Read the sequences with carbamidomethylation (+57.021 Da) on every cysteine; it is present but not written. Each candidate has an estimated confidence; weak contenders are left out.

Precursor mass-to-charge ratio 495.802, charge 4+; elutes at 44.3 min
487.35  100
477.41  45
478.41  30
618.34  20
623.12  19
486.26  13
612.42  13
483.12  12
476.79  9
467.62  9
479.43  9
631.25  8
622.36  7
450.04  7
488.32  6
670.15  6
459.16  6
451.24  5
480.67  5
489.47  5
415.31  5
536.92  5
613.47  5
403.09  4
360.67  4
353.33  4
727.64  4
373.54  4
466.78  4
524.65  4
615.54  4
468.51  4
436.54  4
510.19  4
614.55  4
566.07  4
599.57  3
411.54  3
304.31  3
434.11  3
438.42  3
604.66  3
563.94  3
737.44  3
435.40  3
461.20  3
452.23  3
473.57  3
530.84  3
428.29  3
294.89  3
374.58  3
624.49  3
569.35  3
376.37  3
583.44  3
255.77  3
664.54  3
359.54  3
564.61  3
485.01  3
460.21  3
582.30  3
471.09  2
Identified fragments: 737.44 is y6, 631.25 is y11++, 618.34 is y16+++, 583.44 is b5, 467.62 is y8++ or b8++
Putative peptide: KLNNIHTILPVLNHVVR (99%)
PTMs: none | Calculated mass: 1979.1792 Da | Bonds covered: 4 of 16 | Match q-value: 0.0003 | Source protein: Chaperonin HSP60, mitochondrial (HSP60, Q37683) | Species: Trypanosoma brucei | Neutral mass: 1979.179 Da | Residues the ladder does not order: L2-I5, T7-V11, L12-R17

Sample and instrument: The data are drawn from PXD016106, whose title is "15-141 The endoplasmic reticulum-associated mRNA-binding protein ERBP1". This sample is of Trypanosoma brucei origin. The sample: material: bloodstream-form cells, affinity-purified protein complexes; extract: tandem affinity purification eluate. The digesting enzyme was trypsin. Acquired on LTQ Orbitrap with CID. The fragment scans are low resolution (about ±0.5 m/z).